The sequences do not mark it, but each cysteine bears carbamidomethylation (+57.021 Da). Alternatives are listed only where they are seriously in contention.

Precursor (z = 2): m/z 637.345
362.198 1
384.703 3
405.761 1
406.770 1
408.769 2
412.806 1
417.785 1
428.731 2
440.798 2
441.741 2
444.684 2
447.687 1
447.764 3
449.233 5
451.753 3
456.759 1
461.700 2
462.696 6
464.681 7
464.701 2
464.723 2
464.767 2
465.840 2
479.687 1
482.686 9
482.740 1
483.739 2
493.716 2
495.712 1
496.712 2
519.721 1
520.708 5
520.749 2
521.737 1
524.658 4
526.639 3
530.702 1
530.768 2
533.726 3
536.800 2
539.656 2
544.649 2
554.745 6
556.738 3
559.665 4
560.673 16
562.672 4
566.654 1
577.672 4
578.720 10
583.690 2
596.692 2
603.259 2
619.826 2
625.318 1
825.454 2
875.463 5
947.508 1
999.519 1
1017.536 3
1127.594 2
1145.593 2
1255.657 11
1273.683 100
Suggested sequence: KQAAQQAVSSQK (prob. 70%); or something unlisted (prob. 30%)
Precursor neutral mass: 1272.675 Da
Interpreted peaks: y3 = 362.198, y4 = 449.233, b8 = 825.454, y8 = 875.463, b10 = 999.519, y10 = 1017.536, b11 = 1127.594, y11 = 1145.593, precursor = 1273.683

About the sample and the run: Organism of origin: Caulobacter vibrioides NA1000. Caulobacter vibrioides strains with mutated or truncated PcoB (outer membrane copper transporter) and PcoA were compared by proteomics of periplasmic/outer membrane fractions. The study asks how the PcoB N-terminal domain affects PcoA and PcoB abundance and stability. Sample conditions: strain: NA1000; medium: PYE. Protease for the digest: trypsin. Data were collected on timsTOF Pro.